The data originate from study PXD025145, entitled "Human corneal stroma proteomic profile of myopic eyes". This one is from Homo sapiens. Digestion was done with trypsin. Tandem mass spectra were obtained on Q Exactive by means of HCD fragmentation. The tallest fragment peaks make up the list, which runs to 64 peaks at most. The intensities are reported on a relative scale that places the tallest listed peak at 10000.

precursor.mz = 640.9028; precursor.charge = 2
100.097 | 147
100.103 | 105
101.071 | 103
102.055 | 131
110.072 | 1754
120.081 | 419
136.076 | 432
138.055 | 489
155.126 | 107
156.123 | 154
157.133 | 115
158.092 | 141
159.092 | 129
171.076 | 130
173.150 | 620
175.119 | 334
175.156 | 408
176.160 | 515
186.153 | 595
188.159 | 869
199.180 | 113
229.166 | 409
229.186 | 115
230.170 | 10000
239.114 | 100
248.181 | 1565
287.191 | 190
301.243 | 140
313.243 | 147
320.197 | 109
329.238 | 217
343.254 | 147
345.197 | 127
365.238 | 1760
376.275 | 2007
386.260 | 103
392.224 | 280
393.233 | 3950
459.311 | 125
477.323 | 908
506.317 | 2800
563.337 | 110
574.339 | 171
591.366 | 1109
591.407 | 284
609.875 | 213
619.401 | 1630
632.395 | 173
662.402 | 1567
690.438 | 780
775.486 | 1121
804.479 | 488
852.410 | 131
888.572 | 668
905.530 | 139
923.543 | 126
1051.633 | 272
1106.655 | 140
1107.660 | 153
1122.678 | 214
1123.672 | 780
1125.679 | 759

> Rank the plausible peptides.
[TMT6plex]-YLLANTK[TMT6plex]
Est. probability: 99%

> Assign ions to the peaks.
376.275 (y1), 477.323 (y2), 591.366 (y3), 662.402 (y4), 775.486 (y5), 888.572 (y6), 393.233 (b1), 506.317 (b2), 619.401 (b3), 690.438 (b4), 804.479 (b5), 905.530 (b6), 459.311 (y2-H2O), 574.339 (y3-NH3), 365.238 (a1), 591.407 (a3), 632.395 (precursor-NH3 2+), 136.076 (Imm-Y), 230.170 (whole tag)